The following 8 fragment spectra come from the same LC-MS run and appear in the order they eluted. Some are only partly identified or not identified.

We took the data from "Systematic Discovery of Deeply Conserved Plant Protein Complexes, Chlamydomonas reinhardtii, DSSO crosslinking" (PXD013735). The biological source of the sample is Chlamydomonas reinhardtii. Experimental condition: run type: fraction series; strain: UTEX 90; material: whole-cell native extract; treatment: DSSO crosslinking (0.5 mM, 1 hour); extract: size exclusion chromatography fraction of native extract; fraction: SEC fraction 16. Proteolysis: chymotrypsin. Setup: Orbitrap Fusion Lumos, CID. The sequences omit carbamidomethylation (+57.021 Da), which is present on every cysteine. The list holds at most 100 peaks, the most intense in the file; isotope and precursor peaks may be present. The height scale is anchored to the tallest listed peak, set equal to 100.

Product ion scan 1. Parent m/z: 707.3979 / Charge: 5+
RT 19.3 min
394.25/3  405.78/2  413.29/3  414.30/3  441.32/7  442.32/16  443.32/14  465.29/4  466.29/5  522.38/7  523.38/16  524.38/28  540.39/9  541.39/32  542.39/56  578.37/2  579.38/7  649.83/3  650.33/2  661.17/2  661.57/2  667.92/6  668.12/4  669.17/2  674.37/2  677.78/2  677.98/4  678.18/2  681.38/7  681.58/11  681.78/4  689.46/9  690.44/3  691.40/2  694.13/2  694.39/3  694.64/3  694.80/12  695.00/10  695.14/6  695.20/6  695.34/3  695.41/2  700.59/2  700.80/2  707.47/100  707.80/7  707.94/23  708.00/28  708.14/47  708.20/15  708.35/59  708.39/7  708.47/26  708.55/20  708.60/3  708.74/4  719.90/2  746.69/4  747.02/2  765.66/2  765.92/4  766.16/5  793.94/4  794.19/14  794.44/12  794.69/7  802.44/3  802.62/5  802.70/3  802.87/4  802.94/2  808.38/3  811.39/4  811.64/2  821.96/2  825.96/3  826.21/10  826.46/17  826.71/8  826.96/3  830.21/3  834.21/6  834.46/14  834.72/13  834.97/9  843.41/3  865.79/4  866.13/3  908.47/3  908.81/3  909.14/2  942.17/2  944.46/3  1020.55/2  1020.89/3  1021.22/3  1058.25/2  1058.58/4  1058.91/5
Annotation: y24+++ (908.47), b8++ (405.78), b28+++ (1020.55), b29+++ +I (1058.25), y24+++ isotope (908.81), y24+++ 2nd isotope (909.14), b28+++ isotope (1020.89), b28+++ 2nd isotope (1021.22), b29+++ isotope (1058.58), b29+++ 2nd isotope (1058.91)
Peptide call: AKKGKVVVEGVNQGQKHLKPKM[Oxidation]ENETGQIKTL [0.60]; or something else [0.40]

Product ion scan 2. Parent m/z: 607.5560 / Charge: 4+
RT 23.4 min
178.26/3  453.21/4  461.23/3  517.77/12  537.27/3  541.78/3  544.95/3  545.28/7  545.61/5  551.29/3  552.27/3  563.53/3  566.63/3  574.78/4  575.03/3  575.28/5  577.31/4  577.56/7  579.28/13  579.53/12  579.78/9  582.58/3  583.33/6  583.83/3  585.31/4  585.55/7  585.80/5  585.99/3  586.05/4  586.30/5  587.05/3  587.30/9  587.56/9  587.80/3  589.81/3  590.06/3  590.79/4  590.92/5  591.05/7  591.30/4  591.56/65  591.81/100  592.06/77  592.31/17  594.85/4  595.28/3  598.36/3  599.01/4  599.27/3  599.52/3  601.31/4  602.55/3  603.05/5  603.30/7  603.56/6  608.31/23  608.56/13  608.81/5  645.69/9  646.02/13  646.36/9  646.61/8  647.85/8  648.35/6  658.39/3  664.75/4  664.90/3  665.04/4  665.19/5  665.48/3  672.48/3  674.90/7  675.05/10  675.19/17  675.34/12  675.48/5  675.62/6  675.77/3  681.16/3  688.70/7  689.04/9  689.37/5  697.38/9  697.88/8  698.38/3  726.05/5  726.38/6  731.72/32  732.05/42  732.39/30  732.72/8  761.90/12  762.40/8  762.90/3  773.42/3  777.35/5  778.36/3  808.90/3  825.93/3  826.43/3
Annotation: y6+ (658.39), y7+ +D (773.42), y10++ +VHR (583.33), y11++ +E (647.85), y12++ +V (697.38), y13++ +E (761.90), y14++ +Q (825.93), y16+++ +RK (645.69), y17+++ +E (688.70), y18+++ +E (731.72), y19++++ +M[Oxidation] (585.80), b6+ (777.35), b7++ +Q (453.21), b13+++ (552.27), p-CH4SO++++ (591.56), p-H2O++++ (603.05), p-NH3++++ (603.30), y10++ isotope (583.83), y19++++ isotope (586.05), y19++++ 2nd isotope (586.30), p-CH4SO++++ isotope (591.81), p-CH4SO++++ 2nd isotope (592.06), p-CH4SO++++ 3rd isotope (592.31), y16+++ isotope (646.02), y16+++ 2nd isotope (646.36), y11++ isotope (648.35), y17+++ isotope (689.04), y17+++ 2nd isotope (689.37), y12++ isotope (697.88), y12++ 2nd isotope (698.38), y18+++ isotope (732.05), y18+++ 2nd isotope (732.39), y18+++ 3rd isotope (732.72), y13++ isotope (762.40), y13++ 2nd isotope (762.90), b6+ isotope (778.36), y14++ isotope (826.43)
Peptide call: SM[Oxidation]EERKQEVEVHRDGLRAEL [0.99]
Error: -1.0 ppm
Cleavages seen: 11 of 19
Order not shown by the fragments: R5-K6, V11-R13, G15-L20

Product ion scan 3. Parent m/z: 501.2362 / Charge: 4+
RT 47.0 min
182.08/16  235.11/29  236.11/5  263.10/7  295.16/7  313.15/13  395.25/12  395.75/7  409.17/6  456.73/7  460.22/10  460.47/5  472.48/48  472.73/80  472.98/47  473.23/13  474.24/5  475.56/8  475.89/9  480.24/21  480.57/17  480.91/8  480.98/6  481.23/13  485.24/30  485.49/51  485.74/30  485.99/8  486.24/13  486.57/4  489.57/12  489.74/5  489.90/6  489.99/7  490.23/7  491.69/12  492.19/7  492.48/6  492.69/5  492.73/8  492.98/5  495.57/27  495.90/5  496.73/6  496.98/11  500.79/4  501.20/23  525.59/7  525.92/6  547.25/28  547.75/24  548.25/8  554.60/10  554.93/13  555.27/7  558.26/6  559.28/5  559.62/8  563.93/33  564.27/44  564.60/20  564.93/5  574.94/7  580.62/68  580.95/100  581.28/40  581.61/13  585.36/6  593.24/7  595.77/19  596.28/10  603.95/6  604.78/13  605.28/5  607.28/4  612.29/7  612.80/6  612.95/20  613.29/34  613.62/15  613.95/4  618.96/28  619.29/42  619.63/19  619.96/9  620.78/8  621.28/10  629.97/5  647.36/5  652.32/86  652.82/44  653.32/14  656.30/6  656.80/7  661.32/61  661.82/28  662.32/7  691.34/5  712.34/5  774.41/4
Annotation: y2+ +FF (313.15), y8++ (547.25), y9++ +F (620.78), y10++ +A (656.30), y14+++ (580.62), y15++++ +F (472.48), b2+ +DF (263.10), b6+ (691.34), b12+++ (475.56), b14+++ +QH (563.93), b15+++ +F (612.95), a2+ (235.11), p-CH4SO++++ (485.24), p-H2O++++ (496.73), p-NH3++++ (496.98), a2+ isotope (236.11), y15++++ isotope (472.73), y15++++ 2nd isotope (472.98), y15++++ 3rd isotope (473.23), b12+++ isotope (475.89), p-CH4SO++++ isotope (485.49), p-CH4SO++++ 2nd isotope (485.74), p-CH4SO++++ 3rd isotope (485.99), y8++ isotope (547.75), y8++ 2nd isotope (548.25), b14+++ isotope (564.27), b14+++ 2nd isotope (564.60), b14+++ 3rd isotope (564.93), y14+++ isotope (580.95), y14+++ 2nd isotope (581.28), y14+++ 3rd isotope (581.61), b15+++ isotope (613.29), b15+++ 2nd isotope (613.62), b15+++ 3rd isotope (613.95), y9++ isotope (621.28), y10++ isotope (656.80)
Peptide call: DFGKDKAFPM[Oxidation]RDQHFF [0.99]
Error: -2.3 ppm
Cleavages seen: 8 of 15
Protein match: 38 kDa ribosome-associated protein (Rap38, Q6Y682)
Protein positions: 314-329
Order not shown by the fragments: G3-K6, P9-D12, Q13-H14

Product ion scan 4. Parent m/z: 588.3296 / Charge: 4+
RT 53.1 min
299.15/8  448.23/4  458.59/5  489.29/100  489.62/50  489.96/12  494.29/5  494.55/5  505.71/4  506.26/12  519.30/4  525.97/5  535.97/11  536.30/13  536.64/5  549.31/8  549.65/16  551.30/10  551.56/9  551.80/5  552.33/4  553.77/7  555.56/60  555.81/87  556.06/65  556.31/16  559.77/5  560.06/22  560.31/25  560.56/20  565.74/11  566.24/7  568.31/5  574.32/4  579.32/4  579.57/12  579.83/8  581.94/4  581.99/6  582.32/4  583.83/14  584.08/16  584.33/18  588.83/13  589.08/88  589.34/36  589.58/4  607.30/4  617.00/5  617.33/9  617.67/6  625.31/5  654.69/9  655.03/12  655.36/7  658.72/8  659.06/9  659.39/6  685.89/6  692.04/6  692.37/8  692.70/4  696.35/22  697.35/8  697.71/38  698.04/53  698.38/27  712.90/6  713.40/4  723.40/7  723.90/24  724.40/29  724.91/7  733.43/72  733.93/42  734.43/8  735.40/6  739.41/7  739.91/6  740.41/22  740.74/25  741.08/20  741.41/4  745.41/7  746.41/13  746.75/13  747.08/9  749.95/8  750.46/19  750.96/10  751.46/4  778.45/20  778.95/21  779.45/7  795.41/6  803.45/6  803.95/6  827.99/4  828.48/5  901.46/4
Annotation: y6+ (745.41), y12++ (685.89), y14++ +GK (778.45), y14+++ (519.30), y15++ +V (827.99), y15+++ (552.33), b5+ (625.31), b6+ +A (696.35), b7+ +V (795.41), b14++ (739.41), b15++ +K (803.45), b15+++ (535.97), b17+++ +NE (617.00), b18+++ +I (654.69), b19+++ +E (697.71), b20+++ +K (740.41), b5-H2O+ (607.30), p-H2O++++ (583.83), p-NH3++++ (584.08), b15+++ isotope (536.30), b15+++ 2nd isotope (536.64), p-NH3++++ isotope (584.33), b17+++ isotope (617.33), b17+++ 2nd isotope (617.67), b18+++ isotope (655.03), b18+++ 2nd isotope (655.36), b6+ isotope (697.35), b19+++ isotope (698.04), b19+++ 2nd isotope (698.38), b14++ isotope (739.91), b20+++ isotope (740.74), b20+++ 2nd isotope (741.08), b20+++ 3rd isotope (741.41), y14++ isotope (778.95), y14++ 2nd isotope (779.45), b15++ isotope (803.95), y15++ isotope (828.48)
Peptide call: RYFGTAVGKARQAAKNEIEKL [0.99]
Error: -1.0 ppm
Cleavages seen: 10 of 20
Protein match: Proteasome subunit alpha type-3 (CHLRE_14g619550v5, A8HP17)
Protein positions: 159-179
Order not shown by the fragments: R1-T5, G8-K9, A10-A14, N16-E17

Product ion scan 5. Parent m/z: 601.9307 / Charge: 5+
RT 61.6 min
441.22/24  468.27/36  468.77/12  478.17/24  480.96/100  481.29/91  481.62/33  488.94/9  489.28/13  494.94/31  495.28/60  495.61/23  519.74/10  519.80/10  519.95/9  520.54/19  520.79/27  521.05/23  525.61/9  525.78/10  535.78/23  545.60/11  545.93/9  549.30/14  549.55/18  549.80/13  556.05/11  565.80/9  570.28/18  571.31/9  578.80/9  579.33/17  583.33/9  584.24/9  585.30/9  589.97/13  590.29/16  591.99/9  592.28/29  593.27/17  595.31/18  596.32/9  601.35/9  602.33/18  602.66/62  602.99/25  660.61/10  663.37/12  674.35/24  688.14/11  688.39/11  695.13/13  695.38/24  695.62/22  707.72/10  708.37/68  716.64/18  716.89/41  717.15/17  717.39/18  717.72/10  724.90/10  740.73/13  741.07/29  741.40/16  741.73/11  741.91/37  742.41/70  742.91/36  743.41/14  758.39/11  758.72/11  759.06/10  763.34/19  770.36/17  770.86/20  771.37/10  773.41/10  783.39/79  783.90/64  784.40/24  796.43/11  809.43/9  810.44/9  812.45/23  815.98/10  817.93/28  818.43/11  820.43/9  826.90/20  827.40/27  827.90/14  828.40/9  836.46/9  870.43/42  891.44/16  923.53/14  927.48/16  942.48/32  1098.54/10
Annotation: y6+ (674.35), y7+ +V (773.41), y13+++ (480.96), b8+ (812.45), b9+ +D (927.48), b15++ (783.39), y13+++ isotope (481.29), y13+++ 2nd isotope (481.62), b15++ isotope (783.90), b15++ 2nd isotope (784.40)
Peptide call: AADVKIVDDSHISVDGKQIKIVSSRDPL [0.60]; or something else [0.40]

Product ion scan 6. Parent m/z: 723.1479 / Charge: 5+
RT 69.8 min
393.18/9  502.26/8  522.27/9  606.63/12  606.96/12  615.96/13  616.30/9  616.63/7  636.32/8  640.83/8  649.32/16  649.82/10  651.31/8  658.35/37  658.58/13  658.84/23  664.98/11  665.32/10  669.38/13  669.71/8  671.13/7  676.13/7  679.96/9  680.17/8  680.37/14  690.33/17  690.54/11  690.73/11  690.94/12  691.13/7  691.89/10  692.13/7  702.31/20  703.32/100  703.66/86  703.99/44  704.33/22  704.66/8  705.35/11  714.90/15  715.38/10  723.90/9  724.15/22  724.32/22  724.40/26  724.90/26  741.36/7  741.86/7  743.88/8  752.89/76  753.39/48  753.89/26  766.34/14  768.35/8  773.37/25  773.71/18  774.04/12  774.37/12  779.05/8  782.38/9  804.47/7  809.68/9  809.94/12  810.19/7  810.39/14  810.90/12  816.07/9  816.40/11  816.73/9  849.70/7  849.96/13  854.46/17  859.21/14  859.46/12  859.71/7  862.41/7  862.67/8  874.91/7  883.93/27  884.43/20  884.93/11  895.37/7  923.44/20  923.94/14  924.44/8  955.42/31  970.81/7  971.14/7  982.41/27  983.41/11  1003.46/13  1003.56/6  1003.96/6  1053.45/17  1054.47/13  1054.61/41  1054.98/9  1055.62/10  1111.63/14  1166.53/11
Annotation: y4+ (522.27), y5+ +E (651.31), y6+ +D (766.34), y8+ +SE (982.41), y9+ +A (1053.45), y10+ +L (1166.53), y13++ +PLK (752.89), y13+++ (502.26), y14++ +D (810.39), y15++ +F (883.93), y25+++ (970.81), b6+ (702.31), b12++ (768.35), b16++ (923.44), b16+++ (615.96), b17+++ +F (664.98), b18+++ +D (703.32), b20+++ +PL (773.37), b21+++ +K (816.07), y13-H2O++ (743.88), b16+++ isotope (616.30), b16+++ 2nd isotope (616.63), b17+++ isotope (665.32), b18+++ isotope (703.66), b18+++ 2nd isotope (703.99), b18+++ 3rd isotope (704.33), y13++ isotope (753.39), y13++ 2nd isotope (753.89), b20+++ isotope (773.71), b20+++ 2nd isotope (774.04), b20+++ 3rd isotope (774.37), y14++ isotope (810.90), b21+++ isotope (816.40), b21+++ 2nd isotope (816.73), y15++ isotope (884.43), y15++ 2nd isotope (884.93), b16++ isotope (923.94), b16++ 2nd isotope (924.44), y25+++ isotope (971.14), y8+ isotope (983.41)
Peptide call: RNSETNPEKRCYPGGVFDPLKLASEDEERAF [0.99]
Error: -2.2 ppm
Cleavages seen: 12 of 30
Protein match: Chlorophyll a-b binding protein CP29 (Lhcb4, Q93WD2)
Protein positions: 202-232
Order not shown by the fragments: R1-N6, P7-Y12, P13-V16, P19-L20, S24-E25, E28-F31

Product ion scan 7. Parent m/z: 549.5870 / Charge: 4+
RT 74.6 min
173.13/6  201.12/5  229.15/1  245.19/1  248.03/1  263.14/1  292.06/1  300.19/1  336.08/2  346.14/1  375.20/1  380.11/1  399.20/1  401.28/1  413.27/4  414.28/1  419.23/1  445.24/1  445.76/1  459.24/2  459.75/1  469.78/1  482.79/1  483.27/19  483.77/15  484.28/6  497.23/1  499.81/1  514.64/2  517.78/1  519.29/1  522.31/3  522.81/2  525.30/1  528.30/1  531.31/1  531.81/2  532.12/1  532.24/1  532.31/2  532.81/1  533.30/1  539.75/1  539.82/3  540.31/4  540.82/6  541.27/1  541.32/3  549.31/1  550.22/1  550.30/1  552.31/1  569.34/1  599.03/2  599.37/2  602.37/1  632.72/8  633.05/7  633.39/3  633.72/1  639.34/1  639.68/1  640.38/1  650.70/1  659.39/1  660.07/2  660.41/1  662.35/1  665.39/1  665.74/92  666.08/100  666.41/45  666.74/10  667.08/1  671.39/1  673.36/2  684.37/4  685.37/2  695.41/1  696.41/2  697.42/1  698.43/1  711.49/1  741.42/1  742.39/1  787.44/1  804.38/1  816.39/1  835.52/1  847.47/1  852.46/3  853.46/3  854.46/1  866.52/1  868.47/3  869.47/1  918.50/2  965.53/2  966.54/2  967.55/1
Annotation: y11++ (602.37), y17+++ (599.03), y18+++ +T (632.72), y19+++ +V (665.74), b2+ +TV (201.12), b3+ +V (300.19), b11++ (532.31), b5-NH3+ (540.31), a2+ (173.13), b11++ isotope (532.81), y17+++ isotope (599.37), y18+++ isotope (633.05), y18+++ 2nd isotope (633.39), y18+++ 3rd isotope (633.72), y19+++ isotope (666.08), y19+++ 2nd isotope (666.41), y19+++ 3rd isotope (666.74)
Peptide call: TVVTRPPGAIATGKIVNILKF [0.90]
Error: -0.6 ppm
Cleavages seen: 5 of 20
Protein match: Coatomer subunit gamma (CHLRE_06g310750v5, A0A2K3DRN1)
Protein positions: 731-751
Order not shown by the fragments: T1-V2, R5-I10, T12-F21

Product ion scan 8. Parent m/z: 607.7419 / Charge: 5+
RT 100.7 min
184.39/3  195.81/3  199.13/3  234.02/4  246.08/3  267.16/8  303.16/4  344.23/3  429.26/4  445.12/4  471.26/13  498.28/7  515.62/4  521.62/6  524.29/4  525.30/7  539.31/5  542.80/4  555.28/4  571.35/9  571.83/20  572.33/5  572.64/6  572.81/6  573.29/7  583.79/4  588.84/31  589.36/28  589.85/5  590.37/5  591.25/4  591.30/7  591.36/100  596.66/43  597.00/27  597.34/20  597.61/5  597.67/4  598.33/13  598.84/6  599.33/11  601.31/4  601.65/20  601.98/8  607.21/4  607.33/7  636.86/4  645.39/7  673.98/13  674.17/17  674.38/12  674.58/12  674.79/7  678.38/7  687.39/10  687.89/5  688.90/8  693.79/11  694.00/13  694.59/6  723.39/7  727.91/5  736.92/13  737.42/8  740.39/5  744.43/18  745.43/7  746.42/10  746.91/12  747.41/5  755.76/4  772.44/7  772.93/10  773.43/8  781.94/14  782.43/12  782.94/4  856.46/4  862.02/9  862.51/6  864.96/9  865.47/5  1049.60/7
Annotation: y9++ (539.31), y10++ +V (588.84), y11++ +I (645.39), y12++ +S (688.90), y13++ +D (746.42), y14++ +A (781.94), y14+++ (521.62), b7+ (744.43), b8++ +L (429.26), b12++ (636.86), b13++ +T (687.39), b14++ +V (736.92), b15++ +A (772.44), y14-H2O++ (772.93), b13-H2O++ (678.38), b14-H2O++ (727.91), b17-NH3++ (864.96), b13++ isotope (687.89), b14++ isotope (737.42), b7+ isotope (745.43), y13++ isotope (746.91), y13++ 2nd isotope (747.41), y14-H2O++ isotope (773.43), y14++ isotope (782.43), y14++ 2nd isotope (782.94), b17-NH3++ isotope (865.47)
Peptide call: SVKTTNLLEKASTVADSIVDALEKRKAF [0.90]
Error: +0.7 ppm
Cleavages seen: 10 of 27
Protein match: Small ribosomal subunit protein uS3c (rps3, Q08365)
Protein positions: 602-629
Order not shown by the fragments: S1-L7, E9-S12, D20-F28